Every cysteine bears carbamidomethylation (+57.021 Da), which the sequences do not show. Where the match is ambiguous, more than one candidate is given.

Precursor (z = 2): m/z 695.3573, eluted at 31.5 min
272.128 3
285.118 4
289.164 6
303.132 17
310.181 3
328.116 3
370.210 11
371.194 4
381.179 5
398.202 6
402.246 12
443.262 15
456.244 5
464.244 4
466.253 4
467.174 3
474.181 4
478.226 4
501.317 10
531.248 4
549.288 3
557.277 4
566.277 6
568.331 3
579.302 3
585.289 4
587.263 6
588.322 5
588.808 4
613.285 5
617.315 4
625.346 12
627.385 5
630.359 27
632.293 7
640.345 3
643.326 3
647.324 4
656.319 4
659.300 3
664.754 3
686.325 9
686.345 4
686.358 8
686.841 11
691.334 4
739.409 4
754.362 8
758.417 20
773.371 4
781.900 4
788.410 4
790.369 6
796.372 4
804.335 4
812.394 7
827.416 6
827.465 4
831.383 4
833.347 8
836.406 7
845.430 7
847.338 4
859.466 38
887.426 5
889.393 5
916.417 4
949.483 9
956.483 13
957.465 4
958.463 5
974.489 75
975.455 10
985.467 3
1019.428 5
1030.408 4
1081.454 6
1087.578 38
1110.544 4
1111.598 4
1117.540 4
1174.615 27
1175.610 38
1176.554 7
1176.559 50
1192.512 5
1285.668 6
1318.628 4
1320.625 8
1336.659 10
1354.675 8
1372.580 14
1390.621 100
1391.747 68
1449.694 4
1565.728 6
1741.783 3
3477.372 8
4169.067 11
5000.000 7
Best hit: SQSIDTQEVINR [99%]
Modified residues: none
Chemical formula: C56H96N18O23
Theoretical neutral mass: 1388.6896 Da
Precursor error: +7.5 ppm
Explained intensity: 38%
Backbone bonds with an ion: 9 of 11
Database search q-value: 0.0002
Neutral mass: 1388.700 Da
What each peak is: 285.118 b3-H2O, 289.164 y2, 303.132 b3, 371.194 y6-NH3++, 398.202 b4-H2O, 402.246 y3, 456.244 EVIN internal, 474.181 DTQE internal, 501.317 y4, 531.248 b5, 579.302 y10-NH3++, 630.359 y5, 632.293 b6, 643.326 y11-NH3++, 686.345 precursor-H2O++, 686.841 precursor-NH3++, 758.417 y6, 859.466 y7, 889.393 b8, 956.483 y8-H2O, 957.465 y8-NH3, 974.489 y8, 1087.578 y9, 1174.615 y10, 1175.610 y10 iso1

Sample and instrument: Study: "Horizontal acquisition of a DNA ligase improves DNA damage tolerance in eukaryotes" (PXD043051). Species sampled: Adineta vaga. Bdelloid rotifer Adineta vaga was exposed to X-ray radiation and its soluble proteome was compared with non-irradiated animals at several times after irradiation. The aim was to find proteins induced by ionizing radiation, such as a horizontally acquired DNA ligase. Conditions of this sample: material: whole animal soluble protein extract. Proteolysis was carried out with trypsin. The instrument used was timsTOF Pro.